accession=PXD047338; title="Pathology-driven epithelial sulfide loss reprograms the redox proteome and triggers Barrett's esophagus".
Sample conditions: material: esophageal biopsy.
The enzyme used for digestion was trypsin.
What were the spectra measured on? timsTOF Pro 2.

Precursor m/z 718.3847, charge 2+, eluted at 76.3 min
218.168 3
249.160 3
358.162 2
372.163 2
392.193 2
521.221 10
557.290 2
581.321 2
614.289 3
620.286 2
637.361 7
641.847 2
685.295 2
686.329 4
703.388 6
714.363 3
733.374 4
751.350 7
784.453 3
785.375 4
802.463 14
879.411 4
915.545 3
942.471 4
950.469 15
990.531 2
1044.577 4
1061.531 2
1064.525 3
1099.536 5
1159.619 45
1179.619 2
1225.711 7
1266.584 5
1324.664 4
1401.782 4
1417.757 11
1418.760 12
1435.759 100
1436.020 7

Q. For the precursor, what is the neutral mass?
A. Computed: 1434.755 Da. Method: (m/z − 1.00728) × 2.

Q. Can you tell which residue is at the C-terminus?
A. Lysine (K)

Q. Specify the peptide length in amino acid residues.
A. A total of 12 residues.

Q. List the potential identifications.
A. YLDEIVKEVEAK - 99%

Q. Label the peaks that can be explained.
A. {"y(6)": 703.39, "y(7)": 802.46, "y(8)": 915.55, "y(9)": 1044.58, "y(10)": 1159.62, "b(4)": 521.22, "b(6)": 733.37, "y(5)-H2O": 557.29, "y(7)-H2O": 784.45, "a(2)": 249.16, "prec": 1435.76, "int LDE": 358.16}

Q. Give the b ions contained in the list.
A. b4 and b6.